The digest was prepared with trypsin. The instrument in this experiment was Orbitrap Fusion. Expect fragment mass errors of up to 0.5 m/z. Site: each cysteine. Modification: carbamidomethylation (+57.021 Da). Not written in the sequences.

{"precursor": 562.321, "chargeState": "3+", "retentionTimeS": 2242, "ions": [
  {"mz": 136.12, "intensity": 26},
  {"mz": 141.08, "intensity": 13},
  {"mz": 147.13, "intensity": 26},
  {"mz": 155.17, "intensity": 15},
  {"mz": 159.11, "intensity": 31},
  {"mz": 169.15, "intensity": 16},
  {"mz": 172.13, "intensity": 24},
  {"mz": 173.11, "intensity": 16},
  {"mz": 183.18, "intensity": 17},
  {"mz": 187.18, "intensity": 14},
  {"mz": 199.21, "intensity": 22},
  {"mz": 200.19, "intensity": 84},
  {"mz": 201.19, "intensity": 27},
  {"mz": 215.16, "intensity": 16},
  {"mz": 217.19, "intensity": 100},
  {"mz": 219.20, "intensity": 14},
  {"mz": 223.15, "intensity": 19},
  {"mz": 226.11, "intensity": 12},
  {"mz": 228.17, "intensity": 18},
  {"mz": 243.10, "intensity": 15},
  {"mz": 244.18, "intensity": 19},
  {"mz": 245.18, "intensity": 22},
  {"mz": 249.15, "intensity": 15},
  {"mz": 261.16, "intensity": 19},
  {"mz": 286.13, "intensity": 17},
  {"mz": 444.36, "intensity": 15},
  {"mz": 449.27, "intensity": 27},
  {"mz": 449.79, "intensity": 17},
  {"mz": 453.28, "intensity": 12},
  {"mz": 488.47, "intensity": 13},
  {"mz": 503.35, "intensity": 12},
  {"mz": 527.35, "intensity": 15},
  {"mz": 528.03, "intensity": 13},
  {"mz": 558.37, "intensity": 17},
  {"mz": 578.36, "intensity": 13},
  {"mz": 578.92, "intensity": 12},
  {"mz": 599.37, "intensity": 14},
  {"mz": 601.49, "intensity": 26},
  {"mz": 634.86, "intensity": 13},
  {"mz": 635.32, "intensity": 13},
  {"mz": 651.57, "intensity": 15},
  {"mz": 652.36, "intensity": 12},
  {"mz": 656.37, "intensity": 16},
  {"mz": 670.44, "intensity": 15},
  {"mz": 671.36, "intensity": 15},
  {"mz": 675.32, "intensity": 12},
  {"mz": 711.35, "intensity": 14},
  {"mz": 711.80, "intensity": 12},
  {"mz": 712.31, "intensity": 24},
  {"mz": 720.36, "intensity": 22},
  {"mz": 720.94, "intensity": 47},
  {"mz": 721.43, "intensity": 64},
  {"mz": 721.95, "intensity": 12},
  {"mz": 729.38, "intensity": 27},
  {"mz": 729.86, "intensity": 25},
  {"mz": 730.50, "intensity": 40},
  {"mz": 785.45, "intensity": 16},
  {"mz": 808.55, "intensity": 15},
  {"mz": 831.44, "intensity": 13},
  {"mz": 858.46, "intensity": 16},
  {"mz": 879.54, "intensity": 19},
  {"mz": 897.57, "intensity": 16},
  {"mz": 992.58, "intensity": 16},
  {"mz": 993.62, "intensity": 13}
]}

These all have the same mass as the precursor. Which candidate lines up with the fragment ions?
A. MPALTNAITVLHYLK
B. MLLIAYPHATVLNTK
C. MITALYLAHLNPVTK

Chosen: C (MITALYLAHLNPVTK).

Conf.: almost certain, 99%
Marked peaks:
a2 217.19
y13^2 720.94
immonium Y 136.12
y1 147.13
b2 245.18
y8 879.54
y5 558.37
y9 992.58
y6 671.36
y7 808.55
y4 444.36
y10^2 578.36
y11^2 634.86
b6-H2O 675.32